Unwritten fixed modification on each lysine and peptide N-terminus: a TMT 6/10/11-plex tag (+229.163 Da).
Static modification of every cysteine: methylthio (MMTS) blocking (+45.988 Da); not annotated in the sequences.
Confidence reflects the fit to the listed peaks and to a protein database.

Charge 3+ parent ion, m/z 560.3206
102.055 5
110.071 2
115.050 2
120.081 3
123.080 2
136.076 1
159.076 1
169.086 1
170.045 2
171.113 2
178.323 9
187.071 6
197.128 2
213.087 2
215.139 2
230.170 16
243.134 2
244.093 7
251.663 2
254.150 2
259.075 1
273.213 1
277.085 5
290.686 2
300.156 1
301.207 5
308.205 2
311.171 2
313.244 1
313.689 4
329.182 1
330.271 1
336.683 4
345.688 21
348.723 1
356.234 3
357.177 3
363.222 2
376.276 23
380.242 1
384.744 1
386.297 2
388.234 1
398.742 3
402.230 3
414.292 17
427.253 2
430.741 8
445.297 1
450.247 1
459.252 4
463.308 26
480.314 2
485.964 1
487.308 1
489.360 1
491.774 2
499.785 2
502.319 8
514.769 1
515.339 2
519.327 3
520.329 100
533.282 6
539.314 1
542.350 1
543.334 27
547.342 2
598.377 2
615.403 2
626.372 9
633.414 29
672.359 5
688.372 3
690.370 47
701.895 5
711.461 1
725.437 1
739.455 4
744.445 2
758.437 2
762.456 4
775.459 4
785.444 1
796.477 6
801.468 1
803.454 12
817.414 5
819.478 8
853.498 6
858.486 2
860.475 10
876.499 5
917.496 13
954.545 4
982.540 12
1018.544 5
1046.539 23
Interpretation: AIEM[Oxidation]LGGELGSK
How sure: 99%
PTMs: oxidation on M4 | Elemental formula: C67[13C]8H129N15[15N]2O23S | Precursor mass error: +1.3 ppm | Intensity explained: 77% | Measured neutral mass: 1677.940 Da | Residues whose order the peaks leave open: none
Peak annotations: 102.055 E immonium; 115.050 int GG; 159.076 int GE-CO; 171.113 int LG; 187.071 int GE; 215.139 int IE-CO; 230.170 tag ion; 243.134 int IE; 244.093 int GGE; 251.663 y3-H2O(2+); 259.075 int EM[Oxidation]-H2O; 273.213 a1; 277.085 int EM[Oxidation]; 300.156 int GEL; 301.207 b1; 308.205 y4-H2O(2+); 357.177 int LGGE; 376.276 y1; 386.297 a2; 414.292 b2; 445.297 y2-H2O; 463.308 y2; 502.319 y3-H2O; 515.339 a3; 520.329 y3; 543.334 b3; 615.403 y4-H2O; 626.372 b4-CH4SO; 633.414 y4; 672.359 b4-H2O; 690.370 b4; 739.455 b5-CH4SO; 744.445 y5-H2O; 762.456 y5; 775.459 a5; 785.444 b5-H2O; 796.477 b6-CH4SO; 801.468 y6-H2O; 803.454 b5; 819.478 y6; 853.498 b7-CH4SO; 858.486 y7-H2O; 860.475 b6; 876.499 y7; 917.496 b7; 982.540 b8-CH4SO; 1018.544 a8; 1046.539 b8

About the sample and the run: The sample was sourced from Mus musculus. The sample: strain: C57BL/6J; material: quadriceps muscle; extract: TiO2 phosphopeptide enrichment (acetyl-lysine flow-through); sex: male; mixed groups: young, aged, aged + Corylin, pooled reference. Proteins were cut into peptides with trypsin. Tandem mass spectra were obtained on Orbitrap Fusion Lumos.